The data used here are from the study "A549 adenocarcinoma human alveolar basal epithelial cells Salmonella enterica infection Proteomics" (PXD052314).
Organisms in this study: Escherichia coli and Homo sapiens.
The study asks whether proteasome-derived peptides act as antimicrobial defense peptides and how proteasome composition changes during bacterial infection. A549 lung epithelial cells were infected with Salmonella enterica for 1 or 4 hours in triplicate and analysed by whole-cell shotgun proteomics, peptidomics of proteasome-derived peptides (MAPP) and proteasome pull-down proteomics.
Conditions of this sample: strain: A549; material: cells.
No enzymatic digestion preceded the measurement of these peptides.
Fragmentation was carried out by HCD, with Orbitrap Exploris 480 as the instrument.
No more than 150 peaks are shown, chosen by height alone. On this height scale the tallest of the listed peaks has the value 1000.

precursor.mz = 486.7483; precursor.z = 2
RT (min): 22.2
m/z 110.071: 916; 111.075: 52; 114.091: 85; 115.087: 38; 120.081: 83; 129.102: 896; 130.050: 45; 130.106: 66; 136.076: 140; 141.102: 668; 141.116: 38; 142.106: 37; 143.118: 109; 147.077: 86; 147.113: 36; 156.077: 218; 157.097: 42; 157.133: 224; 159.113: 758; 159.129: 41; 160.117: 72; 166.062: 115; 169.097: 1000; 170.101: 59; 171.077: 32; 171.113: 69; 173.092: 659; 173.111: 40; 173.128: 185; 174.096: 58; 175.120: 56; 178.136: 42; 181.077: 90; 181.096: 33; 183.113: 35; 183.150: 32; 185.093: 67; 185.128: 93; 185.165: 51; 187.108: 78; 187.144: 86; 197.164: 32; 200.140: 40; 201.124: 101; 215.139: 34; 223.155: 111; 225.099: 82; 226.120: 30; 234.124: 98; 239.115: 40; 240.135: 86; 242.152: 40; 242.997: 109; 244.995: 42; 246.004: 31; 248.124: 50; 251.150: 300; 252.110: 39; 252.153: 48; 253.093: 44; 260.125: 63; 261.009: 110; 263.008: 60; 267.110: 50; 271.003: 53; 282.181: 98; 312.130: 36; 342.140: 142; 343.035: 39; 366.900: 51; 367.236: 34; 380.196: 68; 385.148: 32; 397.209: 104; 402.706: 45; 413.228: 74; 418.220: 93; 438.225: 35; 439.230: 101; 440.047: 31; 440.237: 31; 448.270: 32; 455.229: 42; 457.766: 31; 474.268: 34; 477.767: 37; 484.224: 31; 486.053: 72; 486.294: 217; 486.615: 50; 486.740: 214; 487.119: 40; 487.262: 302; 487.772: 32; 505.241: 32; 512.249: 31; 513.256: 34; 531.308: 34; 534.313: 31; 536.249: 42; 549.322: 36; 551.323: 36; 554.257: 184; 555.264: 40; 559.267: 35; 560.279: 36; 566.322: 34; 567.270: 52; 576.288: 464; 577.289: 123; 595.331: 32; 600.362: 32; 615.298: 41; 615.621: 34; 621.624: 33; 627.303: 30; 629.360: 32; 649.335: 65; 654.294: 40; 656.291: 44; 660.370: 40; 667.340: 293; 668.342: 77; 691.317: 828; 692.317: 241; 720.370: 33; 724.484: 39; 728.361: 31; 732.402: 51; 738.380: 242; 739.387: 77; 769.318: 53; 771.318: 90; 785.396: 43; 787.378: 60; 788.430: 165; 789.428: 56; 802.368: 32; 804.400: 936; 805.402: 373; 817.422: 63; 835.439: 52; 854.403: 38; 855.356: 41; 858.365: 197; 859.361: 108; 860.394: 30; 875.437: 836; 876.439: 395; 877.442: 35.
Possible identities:
- PAIDYTRH (99%)
PTMs: none
Precursor mass error: -0.4 ppm
Explained intensity: 44%
Bonds covered: 6 of 7
Protein: MOB-like protein phocein (MOB4, Q9Y3A3)
Position in protein: 120-127
Assignments:
156.077 → y1
413.228 → y3
576.288 → y4
691.317 → y5
804.400 → y6
402.706 → y6++
875.437 → y7
438.225 → y7++
169.097 → b2
282.181 → b3
397.209 → b4
817.422 → b7
559.267 → y4-NH3
787.378 → y6-NH3
141.102 → a2
789.428 → a7
157.133 → internal AI-CO
185.128 → internal AI
536.249 → internal DYTR
110.071 → Imm-H
136.076 → Imm-Y
111.075 → Imm-H 13C
142.106 → a2 13C
170.101 → b2 13C
577.289 → y4 13C
692.317 → y5 13C
805.402 → y6 13C
876.439 → y7 13C
877.442 → y7 13C2